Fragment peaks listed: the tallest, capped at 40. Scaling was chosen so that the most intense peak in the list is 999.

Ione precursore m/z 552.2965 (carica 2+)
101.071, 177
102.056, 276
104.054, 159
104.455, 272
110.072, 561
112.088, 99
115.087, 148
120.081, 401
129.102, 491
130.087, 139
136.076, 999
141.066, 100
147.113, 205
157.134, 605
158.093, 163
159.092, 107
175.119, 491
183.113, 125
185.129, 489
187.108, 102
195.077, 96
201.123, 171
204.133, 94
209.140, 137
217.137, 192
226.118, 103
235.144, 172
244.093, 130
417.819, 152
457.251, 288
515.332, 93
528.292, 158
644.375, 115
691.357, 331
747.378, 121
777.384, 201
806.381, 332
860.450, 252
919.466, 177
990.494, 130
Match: IALDYAPQGR, probability 99%
PTMs: none | Formula: C49H78N14O15 | Precursor error: +1.2 ppm | Protein match: Amidase, hydantoinase/carbamoylase family (L490_1668, A0ABR4RC27) | Location: 255-264 | Neutral mass: 1102.578 Da | Residues whose order the peaks leave open: I1-A2, P7-G9
Peaks accounted for: 101.071 (imm. Q); 112.088 (imm. R-NH3); 136.076 (imm. Y); 157.134 (a2); 158.093 (y1-NH3); 175.119 (y1); 185.129 (b2); 226.118 (PQ internal); 457.251 (y4); 528.292 (y5); 691.357 (y6); 806.381 (y7); 919.466 (y8)

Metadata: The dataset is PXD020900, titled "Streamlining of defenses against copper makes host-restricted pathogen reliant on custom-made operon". Source species: Bordetella bronchiseptica. The sample: material: cells; medium: Stainer-Scholte medium. Protein cleavage by trypsin. The experiment used Q Exactive as its mass spectrometer.